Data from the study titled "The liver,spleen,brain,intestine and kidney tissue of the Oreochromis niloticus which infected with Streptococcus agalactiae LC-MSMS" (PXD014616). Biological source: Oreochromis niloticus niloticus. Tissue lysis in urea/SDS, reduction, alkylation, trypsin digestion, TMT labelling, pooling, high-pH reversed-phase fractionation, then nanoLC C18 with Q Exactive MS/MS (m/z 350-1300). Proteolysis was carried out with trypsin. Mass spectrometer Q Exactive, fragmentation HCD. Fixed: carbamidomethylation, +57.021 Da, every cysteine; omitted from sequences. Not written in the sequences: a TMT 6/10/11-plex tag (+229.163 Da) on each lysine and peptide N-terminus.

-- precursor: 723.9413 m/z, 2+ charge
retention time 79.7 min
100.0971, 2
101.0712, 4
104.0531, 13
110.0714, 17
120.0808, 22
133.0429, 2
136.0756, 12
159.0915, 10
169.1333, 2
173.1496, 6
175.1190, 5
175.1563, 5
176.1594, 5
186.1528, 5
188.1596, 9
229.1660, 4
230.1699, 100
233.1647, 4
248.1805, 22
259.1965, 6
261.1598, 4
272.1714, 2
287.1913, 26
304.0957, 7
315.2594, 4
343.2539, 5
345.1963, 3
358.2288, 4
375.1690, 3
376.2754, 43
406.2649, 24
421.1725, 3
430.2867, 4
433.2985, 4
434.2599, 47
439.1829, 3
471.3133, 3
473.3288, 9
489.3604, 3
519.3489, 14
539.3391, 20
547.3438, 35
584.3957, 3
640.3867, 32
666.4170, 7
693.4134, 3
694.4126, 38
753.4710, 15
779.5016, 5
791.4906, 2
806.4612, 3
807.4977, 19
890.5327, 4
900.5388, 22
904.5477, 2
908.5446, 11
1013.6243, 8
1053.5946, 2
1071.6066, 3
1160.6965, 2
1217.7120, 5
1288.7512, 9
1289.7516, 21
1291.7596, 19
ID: GFIFITYK (confidence 99%)
Modified residues: only the fixed ones | Elemental formula: C67[13C]8H113N11[15N]2O15 | Bond coverage: 7 of 7 | Measured neutral mass: 1445.868 Da | Residues whose order the peaks leave open: none
Peak annotations: y1 = 376.2754, y2 = 539.3391, y3 = 640.3867, y4 = 753.4710, y5 = 900.5388, y6 = 1013.6243, y7 = 1160.6965, b1 = 287.1913, b2 = 434.2599, b3 = 547.3438, b4 = 694.4126, b5 = 807.4977, b6 = 908.5446, b7 = 1071.6066, b6-H2O = 890.5327, b7-H2O = 1053.5946, a1 = 259.1965, a2 = 406.2649, a3 = 519.3489, a4 = 666.4170, a5 = 779.5016, FI-CO internal = 233.1647, FI internal = 261.1598, Imm-F = 120.0808, Imm-Y = 136.0756, intact tag = 230.1699